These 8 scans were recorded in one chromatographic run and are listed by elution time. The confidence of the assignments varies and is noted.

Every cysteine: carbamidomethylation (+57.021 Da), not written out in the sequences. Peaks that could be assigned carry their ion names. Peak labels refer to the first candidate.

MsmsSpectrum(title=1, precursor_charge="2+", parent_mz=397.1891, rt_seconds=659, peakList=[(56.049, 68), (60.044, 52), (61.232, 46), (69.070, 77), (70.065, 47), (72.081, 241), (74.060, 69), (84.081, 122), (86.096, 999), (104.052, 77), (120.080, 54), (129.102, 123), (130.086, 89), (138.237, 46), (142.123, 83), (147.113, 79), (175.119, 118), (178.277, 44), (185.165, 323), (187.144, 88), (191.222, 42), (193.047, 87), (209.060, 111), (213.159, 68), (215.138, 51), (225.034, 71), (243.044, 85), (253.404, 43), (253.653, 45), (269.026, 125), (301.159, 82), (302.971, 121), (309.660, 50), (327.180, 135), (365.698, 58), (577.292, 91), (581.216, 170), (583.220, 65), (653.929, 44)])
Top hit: unknown

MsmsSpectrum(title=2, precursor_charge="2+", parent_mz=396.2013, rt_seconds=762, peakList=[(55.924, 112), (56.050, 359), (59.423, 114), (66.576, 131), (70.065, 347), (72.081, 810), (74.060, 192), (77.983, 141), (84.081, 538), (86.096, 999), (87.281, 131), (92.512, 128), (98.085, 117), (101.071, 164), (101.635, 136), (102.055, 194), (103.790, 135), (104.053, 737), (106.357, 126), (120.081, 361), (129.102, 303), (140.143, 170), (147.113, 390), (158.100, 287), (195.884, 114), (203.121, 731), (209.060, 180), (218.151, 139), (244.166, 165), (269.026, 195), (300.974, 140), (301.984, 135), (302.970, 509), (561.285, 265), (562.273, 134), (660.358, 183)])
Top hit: unknown

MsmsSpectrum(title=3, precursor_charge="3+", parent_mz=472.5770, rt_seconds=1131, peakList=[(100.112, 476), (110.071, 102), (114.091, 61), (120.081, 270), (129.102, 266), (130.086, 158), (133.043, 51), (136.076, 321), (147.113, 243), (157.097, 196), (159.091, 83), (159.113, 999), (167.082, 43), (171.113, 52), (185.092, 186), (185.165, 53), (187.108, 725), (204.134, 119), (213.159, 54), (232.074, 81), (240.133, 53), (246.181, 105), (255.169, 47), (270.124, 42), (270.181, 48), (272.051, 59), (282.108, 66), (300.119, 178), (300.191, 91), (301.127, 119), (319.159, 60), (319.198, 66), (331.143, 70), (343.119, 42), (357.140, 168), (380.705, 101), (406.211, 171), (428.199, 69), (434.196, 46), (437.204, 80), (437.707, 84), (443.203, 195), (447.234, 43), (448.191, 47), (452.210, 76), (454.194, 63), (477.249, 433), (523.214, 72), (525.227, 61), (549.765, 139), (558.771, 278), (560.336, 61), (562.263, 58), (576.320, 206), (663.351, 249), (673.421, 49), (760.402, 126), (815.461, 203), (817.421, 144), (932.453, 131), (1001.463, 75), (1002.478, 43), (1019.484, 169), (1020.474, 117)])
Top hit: unknown

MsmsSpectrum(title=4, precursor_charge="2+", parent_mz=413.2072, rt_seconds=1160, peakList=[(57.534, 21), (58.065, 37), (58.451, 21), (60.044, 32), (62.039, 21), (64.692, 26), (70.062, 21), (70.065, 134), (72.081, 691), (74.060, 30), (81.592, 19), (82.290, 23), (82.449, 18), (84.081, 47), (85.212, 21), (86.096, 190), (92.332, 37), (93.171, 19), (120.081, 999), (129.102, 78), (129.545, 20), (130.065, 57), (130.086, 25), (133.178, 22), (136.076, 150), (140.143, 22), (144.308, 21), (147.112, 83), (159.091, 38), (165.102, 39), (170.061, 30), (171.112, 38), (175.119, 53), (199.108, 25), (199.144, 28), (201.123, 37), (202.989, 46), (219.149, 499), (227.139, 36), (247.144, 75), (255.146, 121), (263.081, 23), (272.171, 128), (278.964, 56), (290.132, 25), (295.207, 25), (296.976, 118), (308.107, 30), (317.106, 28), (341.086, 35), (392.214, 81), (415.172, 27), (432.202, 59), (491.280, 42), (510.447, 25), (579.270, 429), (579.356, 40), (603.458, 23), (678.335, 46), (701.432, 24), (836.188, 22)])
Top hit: unassigned

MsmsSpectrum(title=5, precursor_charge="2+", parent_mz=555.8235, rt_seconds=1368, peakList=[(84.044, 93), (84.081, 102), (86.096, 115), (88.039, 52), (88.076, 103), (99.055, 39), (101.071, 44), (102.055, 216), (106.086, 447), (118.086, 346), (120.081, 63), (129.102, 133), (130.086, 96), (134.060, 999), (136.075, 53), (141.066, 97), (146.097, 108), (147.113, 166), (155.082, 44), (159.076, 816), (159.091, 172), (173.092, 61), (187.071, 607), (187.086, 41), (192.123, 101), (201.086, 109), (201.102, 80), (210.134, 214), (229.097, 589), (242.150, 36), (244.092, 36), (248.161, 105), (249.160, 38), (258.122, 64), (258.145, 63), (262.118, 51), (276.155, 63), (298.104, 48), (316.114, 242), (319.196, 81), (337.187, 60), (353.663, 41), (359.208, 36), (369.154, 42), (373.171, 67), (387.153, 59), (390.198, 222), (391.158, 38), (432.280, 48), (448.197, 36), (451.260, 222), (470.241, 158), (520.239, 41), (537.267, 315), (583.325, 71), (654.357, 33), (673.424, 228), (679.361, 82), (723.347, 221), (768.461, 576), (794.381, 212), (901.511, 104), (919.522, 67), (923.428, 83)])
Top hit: not identified

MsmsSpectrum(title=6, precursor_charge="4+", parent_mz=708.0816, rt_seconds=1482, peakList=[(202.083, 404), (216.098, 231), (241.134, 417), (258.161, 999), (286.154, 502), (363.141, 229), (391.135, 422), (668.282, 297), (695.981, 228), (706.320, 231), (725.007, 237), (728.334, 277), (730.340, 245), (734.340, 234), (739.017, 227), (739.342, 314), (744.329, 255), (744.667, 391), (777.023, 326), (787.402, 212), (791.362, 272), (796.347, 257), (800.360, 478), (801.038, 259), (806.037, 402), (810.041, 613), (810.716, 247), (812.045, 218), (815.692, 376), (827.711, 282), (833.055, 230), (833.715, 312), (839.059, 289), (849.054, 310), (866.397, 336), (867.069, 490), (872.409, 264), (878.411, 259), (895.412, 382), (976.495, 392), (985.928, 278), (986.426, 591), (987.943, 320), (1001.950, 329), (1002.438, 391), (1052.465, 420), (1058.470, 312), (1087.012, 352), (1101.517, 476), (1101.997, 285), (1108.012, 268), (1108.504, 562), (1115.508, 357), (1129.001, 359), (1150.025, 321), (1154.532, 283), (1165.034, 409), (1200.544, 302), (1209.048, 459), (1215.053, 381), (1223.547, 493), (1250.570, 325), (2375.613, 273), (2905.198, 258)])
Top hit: unidentified

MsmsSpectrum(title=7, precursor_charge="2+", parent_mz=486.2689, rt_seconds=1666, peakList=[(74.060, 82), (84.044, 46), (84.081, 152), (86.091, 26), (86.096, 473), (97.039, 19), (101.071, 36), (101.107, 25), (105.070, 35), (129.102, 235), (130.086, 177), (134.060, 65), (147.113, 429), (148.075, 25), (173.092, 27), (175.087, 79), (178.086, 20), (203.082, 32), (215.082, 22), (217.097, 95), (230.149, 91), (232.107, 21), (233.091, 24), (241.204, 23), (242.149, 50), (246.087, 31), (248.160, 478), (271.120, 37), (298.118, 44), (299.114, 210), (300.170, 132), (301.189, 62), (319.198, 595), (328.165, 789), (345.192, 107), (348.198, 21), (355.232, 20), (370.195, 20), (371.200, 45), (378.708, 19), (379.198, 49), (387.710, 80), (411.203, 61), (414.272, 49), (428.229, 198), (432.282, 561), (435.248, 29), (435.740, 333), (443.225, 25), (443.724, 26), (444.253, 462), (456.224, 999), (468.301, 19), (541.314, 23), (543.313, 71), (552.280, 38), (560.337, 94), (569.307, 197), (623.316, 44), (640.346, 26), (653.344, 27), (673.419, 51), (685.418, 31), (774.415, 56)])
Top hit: no reliable match

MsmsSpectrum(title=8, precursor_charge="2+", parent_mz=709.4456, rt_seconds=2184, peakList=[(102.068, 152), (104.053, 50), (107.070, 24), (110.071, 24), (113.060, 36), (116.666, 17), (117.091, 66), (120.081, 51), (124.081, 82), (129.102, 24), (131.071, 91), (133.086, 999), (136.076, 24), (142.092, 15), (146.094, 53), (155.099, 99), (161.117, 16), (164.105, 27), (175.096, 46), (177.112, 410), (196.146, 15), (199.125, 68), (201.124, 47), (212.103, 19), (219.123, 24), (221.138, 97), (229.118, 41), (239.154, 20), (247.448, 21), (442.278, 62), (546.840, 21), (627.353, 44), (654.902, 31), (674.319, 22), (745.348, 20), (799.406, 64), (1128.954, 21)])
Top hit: unknown

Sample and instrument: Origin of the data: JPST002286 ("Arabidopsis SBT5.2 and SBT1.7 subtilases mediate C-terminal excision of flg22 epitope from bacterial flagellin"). Conditions of this sample: organism: Arabidopsis thaliana; strain: Columbia; material: native 2D gel piece of submerged culture medium; genotype: wild type; medium: B5 liquid medium with 1% sucrose; extract: in-gel Lys-C/trypsin digest. Cleaved with trypsin. Fragmentation was carried out by HCD, with Q Exactive as the instrument.